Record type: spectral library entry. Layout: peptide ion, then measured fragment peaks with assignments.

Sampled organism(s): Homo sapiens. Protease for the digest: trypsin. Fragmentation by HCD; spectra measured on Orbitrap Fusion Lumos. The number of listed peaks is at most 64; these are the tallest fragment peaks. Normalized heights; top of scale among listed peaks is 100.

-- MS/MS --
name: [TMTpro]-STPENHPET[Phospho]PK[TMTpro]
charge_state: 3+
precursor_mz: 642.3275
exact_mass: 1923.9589
Mass	Rel. Int.	annotation
110.071	34	immonium H
178.396	6
199.107	4	internal TP
227.102	7	internal PE
230.169	8
252.108	5	internal NH
274.689	7	y2²⁺
284.663	4
305.213	7	cleaved tag
310.139	16
316.208	16	y3-H3PO4²⁺
341.145	4	internal PEN
371.724	5
380.729	5	y4-H3PO4²⁺
388.287	5
392.246	8	b1
408.116	8	internal PET[Phospho]
429.255	25	y5-H3PO4²⁺
451.319	16	y1
463.238	6
471.751	19
478.244	19	y5²⁺
485.748	29	b6²⁺
493.293	21	b2
547.369	4
548.372	100	y2
568.319	16
584.798	6
593.368	12
598.795	14	b8²⁺
603.661	7
609.666	62	p-H3PO4³⁺
615.670	30
631.409	24	y3-H3PO4
631.802	7
636.654	5	p-NH3³⁺
640.314	56	b9-H3PO4²⁺
649.346	28
667.853	4	y9-H3PO4²⁺
669.366	6
672.341	5
719.388	28	b4
742.440	5
749.362	5
760.450	7	y4-H3PO4
770.415	4
805.436	7	a5
824.917	4
827.431	9
832.429	4
833.431	86	b5
836.436	14
845.442	5
857.503	29	y5-H3PO4
875.513	10
884.923	5
902.452	6
942.494	17	a6
952.476	4	b6-H2O
953.464	6	b6-NH3
955.480	10	y5
970.489	47	b6
1062.529	7
1279.620	5	b9-H3PO4
Certainty: 99%